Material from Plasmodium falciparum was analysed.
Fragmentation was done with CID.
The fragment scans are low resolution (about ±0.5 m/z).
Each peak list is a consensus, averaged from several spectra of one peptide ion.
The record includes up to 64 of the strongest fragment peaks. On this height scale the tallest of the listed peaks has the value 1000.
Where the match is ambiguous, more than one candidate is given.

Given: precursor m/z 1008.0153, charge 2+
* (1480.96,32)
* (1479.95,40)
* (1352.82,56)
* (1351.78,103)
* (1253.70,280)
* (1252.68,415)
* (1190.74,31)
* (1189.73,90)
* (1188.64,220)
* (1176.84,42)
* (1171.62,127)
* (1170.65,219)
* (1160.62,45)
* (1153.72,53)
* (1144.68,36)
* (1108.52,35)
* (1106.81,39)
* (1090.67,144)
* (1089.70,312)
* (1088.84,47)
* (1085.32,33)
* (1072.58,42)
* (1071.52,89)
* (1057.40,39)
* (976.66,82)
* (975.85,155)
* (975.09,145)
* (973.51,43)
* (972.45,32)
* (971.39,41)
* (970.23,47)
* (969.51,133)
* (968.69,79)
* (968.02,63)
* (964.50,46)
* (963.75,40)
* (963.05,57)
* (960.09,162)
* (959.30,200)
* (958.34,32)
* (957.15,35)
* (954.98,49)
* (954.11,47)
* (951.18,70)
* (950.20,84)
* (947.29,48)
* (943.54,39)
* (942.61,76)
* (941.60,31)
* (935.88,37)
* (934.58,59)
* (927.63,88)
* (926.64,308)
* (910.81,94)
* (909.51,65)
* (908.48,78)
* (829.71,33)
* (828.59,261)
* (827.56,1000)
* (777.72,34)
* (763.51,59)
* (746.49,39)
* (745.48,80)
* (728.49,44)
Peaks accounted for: 827.56 [y8] | 926.64 [y9] | 1089.70 [y10] | 1252.68 [y11] | 1351.78 [y12] | 1479.95 [y13] | 763.51 [b7] | 1188.64 [b10] | 745.48 [b7-H2O] | 1170.65 [b10-H2O] | 828.59 [y8 M+1] | 927.63 [y9 M+1] | 1090.67 [y10 M+1] | 1171.62 [b10-H2O M+1] | 1189.73 [b10 M+1] | 1253.70 [y11 M+1] | 1352.82 [y12 M+1] | 1480.96 [y13 M+1]
Proposed peptide: YGTITQVYYVPATAQSPR
Posterior probability: 90%
Competing matches: none
Modified residues: none; Monoisotopic mass: 2014.0160 Da; Share of listed intensity explained: 57%; Backbone bonds with an ion: 6 of 17